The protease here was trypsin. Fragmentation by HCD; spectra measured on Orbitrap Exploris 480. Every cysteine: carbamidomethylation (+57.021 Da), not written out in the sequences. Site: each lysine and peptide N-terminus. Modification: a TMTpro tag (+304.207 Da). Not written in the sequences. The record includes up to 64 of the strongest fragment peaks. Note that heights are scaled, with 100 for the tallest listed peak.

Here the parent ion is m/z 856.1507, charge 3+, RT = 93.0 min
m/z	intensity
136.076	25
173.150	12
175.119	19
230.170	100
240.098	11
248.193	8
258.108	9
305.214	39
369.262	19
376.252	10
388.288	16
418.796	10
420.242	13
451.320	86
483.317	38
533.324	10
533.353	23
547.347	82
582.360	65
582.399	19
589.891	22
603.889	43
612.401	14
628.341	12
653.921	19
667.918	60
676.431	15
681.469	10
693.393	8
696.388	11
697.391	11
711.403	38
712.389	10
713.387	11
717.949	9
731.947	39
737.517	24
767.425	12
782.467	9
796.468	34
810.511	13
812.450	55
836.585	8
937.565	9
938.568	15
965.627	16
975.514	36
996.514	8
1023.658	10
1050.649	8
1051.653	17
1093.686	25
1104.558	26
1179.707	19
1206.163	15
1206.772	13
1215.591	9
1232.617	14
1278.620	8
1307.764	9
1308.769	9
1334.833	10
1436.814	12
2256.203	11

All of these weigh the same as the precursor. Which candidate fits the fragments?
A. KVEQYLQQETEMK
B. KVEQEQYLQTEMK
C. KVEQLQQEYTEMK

It is C, KVEQLQQEYTEMK.

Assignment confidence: high, 99%
Matched peaks:
136.08	imm Y
240.10	internal-EQ-H2O
258.11	internal-EQ
305.21	cleaved tag
369.26	b_1²⁺
418.80	b_2²⁺
451.32	y_1
483.32	b_3²⁺
547.35	b_4²⁺
582.36	y_2
603.89	b_5²⁺
667.92	b_6²⁺
693.39	y_3-H2O
711.40	y_3
731.95	b_7²⁺
737.52	b_1
796.47	b_8²⁺
812.45	y_4
836.59	b_2
965.63	b_3
975.51	y_5
1093.69	b_4
1104.56	y_6
1206.77	b_5
1215.59	y_7-NH3
1232.62	y_7
1334.83	b_6